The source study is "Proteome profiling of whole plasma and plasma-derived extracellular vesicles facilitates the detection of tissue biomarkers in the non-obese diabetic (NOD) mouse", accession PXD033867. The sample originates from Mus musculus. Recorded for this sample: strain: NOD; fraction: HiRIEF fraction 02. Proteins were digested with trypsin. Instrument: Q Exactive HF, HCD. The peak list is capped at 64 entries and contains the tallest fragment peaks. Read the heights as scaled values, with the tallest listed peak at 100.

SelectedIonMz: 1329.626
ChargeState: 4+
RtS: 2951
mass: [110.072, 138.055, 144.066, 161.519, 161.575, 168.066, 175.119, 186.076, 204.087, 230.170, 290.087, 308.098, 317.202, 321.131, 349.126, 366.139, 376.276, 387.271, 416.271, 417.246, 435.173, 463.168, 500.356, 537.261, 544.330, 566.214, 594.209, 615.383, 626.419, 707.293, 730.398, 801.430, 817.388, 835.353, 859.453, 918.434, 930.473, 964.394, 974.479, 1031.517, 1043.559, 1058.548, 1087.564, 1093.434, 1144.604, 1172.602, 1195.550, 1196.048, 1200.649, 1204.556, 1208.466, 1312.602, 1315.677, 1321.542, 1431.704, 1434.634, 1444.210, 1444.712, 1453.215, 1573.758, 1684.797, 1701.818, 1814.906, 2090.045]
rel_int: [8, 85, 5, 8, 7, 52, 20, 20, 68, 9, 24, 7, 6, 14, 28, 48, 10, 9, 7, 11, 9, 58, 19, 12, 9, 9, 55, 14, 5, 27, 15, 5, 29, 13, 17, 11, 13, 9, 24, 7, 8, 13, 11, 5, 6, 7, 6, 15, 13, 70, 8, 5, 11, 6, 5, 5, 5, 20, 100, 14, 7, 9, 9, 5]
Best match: unknown
Measured neutral mass: 5314.475 Da